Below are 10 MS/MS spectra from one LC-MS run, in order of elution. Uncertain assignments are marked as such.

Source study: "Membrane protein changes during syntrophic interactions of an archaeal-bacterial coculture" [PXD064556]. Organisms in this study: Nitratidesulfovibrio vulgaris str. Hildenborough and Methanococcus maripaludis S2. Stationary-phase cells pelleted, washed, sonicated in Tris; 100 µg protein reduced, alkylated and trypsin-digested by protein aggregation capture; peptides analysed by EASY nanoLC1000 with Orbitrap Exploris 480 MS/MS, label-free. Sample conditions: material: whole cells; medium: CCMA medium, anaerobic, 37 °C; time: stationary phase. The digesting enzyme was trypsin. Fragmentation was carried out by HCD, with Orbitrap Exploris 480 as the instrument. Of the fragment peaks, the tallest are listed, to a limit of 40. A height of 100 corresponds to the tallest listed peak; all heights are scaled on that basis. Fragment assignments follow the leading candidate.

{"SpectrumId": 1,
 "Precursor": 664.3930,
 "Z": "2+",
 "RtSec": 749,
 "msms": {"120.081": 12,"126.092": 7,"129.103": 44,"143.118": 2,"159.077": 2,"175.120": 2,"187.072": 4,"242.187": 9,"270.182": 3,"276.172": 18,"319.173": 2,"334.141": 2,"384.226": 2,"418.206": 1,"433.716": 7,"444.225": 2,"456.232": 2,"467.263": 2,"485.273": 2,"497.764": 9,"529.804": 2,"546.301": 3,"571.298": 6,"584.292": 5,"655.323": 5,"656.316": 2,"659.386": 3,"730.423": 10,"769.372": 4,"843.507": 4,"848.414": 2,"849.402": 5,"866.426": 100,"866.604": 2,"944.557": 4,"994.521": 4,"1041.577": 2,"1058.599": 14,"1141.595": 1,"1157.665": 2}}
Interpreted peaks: 175.12 y1, 418.21 y3, 546.30 y4, 659.39 y5, 730.42 y6, 843.51 y7, 944.56 y8, 1058.60 y9, 529.80 y9 2+, 1157.67 y10, 270.18 b2, 384.23 b3, 485.27 b4, 1041.58 y9-NH3, 467.26 b4-H2O, 143.12 a1, 242.19 a2, 126.09 imm(K(ac)-NH3)
Peptide: K[Acetyl]VNTIAIKNER [firm, 98%]
Share of listed intensity explained: 24%

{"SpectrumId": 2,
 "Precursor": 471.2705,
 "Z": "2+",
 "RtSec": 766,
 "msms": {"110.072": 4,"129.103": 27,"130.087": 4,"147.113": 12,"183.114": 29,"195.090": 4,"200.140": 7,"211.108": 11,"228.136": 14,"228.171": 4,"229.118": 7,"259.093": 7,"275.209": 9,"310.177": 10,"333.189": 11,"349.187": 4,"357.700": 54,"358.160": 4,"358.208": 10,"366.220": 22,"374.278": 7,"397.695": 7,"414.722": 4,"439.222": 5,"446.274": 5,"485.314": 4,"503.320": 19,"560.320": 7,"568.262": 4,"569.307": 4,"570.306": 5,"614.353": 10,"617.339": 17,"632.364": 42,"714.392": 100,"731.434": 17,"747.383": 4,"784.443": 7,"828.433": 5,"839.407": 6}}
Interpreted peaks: 147.11 y1, 275.21 y2, 374.28 y3, 503.32 y4, 632.36 y5, 731.43 y6, 366.22 y6 2+, 211.11 b2, 310.18 b3, 439.22 b4, 568.26 b5, 129.10 y1-H2O, 130.09 y1-NH3, 485.31 y4-H2O, 614.35 y5-H2O, 183.11 a2, 228.17 internal VK, 229.12 internal VE, 259.09 internal EE, 358.16 internal VEE
Peptide: [Gln->pyro-Glu]-QVVEEVKK [good, 90%]
Share of listed intensity explained: 48%
Probable co-eluting peptide: INPGNIGTR, charge 2, m/z 471.26; its peaks: 228.14 b2, 333.19 y3, 446.27 y4, 560.32 y5, 617.34 y6, 714.39 y7, 828.43 y8

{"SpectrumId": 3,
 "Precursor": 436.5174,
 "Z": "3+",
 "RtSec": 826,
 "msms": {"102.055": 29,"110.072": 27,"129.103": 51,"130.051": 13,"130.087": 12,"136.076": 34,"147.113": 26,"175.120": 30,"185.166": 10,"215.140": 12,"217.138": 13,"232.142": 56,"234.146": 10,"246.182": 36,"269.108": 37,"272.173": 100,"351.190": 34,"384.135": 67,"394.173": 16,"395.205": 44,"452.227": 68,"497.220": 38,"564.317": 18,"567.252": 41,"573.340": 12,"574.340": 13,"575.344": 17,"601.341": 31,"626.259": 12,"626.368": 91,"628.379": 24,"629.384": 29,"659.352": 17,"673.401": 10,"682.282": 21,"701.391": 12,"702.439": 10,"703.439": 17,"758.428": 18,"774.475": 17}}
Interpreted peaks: no ion series assigned
Peptide: unidentified

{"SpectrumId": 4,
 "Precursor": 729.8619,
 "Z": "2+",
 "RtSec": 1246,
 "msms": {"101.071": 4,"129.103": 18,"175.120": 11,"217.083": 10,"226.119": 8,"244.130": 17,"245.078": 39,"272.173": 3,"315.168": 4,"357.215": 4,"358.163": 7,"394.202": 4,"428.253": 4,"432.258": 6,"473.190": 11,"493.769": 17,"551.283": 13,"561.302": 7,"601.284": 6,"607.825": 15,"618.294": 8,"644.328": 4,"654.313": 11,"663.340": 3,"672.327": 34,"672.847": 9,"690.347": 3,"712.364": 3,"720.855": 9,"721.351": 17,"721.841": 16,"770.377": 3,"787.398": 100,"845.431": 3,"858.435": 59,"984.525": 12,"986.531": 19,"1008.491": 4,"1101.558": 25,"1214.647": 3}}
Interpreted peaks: no ion series assigned
Peptide: unassigned

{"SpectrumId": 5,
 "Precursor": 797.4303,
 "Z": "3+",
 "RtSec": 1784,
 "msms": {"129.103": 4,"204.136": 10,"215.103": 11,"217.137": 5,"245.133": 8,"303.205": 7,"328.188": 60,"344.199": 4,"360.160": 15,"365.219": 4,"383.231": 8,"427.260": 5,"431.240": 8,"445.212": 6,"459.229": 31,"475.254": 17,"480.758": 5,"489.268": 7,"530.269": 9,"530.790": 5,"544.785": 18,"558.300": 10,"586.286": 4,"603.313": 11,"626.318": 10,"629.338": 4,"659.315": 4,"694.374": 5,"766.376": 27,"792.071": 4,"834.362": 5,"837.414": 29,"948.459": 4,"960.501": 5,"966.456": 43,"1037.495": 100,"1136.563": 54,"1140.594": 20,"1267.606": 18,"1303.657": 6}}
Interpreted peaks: no ion series assigned
Peptide: no reliable match

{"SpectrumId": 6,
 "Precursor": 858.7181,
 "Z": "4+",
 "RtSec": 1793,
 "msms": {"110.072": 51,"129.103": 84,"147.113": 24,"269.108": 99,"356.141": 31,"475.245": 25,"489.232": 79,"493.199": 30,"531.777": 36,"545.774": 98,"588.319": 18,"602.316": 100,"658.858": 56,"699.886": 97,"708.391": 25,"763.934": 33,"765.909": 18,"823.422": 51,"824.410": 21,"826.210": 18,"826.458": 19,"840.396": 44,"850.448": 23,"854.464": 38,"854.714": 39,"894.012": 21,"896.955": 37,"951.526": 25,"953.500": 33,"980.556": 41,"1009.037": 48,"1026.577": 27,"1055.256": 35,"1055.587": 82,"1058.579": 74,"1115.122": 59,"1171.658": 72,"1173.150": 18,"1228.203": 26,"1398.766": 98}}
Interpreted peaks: 147.11 y1, 1398.77 y13, 699.89 y13 2+, 763.93 y14 2+, 894.01 y16 2+, 951.53 y17 2+, 1009.04 y18 2+, 1058.58 y19 2+, 1115.12 y20 2+, 1171.66 y21 2+, 1228.20 y22 2+, 980.56 y26 3+, 1055.26 y28 3+, 269.11 b2, 356.14 b3, 493.20 b4, 840.40 b7, 489.23 b8 2+, 545.77 b9 2+, 602.32 b10 2+, 658.86 b11 2+, 708.39 b12 2+, 765.91 b13 2+, 823.42 b14 2+, 896.96 b15 2+, 953.50 b16 2+, 129.10 y1-H2O, 854.46 precursor-NH3 4+, 110.07 imm(H), 854.71 precursor-NH3 4+ M+1, 1055.59 y28 3+ M+1
Peptide: MHSHPLHHLLIVDDFLKPEEAGTLRVEGIK [tentative, 50%] or MHSHPLHHLLIVDDFLKPEEAGTLRVDAIK [tentative, 50%]

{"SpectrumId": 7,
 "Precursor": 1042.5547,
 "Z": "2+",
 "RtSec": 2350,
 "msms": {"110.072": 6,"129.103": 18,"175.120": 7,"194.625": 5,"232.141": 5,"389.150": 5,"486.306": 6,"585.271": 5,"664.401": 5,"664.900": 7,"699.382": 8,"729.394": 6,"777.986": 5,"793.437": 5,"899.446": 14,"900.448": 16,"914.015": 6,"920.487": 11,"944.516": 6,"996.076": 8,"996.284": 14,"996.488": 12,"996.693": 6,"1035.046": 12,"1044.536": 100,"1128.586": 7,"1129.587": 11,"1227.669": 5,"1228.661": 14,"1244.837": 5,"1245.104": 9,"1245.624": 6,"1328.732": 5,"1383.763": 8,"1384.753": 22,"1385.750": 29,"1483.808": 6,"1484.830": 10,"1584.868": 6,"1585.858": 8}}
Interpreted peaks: no ion series assigned
Peptide: unidentified

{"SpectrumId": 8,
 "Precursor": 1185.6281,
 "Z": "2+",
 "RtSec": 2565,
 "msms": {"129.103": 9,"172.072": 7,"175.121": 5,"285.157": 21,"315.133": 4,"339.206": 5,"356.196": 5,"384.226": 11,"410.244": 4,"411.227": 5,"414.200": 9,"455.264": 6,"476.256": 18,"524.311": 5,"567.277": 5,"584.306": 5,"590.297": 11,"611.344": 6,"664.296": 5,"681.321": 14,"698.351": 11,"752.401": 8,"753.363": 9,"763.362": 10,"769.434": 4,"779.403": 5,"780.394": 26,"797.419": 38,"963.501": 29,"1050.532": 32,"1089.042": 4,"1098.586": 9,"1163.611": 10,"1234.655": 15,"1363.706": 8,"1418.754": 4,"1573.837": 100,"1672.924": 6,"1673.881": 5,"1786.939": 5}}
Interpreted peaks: 753.36 y7, 1163.61 b9, 129.10 y1-H2O
Peptide: RLEIHDVHYLRGQDVFTSGK [tentative, 60%]

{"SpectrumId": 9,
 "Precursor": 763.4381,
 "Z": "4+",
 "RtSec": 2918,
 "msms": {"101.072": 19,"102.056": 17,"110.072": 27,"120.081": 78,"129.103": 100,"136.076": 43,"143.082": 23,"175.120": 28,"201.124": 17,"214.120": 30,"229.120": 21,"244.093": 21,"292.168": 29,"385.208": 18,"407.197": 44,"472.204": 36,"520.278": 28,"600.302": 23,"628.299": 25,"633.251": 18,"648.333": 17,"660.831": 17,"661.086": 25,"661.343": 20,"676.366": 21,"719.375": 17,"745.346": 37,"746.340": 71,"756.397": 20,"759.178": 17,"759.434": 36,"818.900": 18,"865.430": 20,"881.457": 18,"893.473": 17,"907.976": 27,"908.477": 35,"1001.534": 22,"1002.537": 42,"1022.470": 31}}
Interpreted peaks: no ion series assigned
Peptide: unassigned

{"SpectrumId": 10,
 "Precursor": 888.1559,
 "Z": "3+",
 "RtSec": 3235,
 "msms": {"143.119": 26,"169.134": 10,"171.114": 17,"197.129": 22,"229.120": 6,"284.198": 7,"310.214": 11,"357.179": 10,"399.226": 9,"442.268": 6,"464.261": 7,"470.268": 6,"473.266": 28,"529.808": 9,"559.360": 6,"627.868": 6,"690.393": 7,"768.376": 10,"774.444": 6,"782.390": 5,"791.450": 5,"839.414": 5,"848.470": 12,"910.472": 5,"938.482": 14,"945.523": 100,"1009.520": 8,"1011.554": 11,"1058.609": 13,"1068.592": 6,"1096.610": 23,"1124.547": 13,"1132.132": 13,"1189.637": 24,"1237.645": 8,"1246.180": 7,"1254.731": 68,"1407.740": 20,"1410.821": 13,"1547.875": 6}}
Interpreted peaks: no ion series assigned
Peptide: none found
Seems to contain ions of: GLLDAGLTEMLHGVPVLPGTMTLIGR, charge 3, m/z 887.83; its peaks: 171.11 b2, 284.20 b3, 399.23 b4, 559.36 y5, 690.39 y6, 791.45 y7, 848.47 y8, 945.52 y9, 1058.61 y10, 1254.73 y12, 1410.82 y14, 1547.88 y15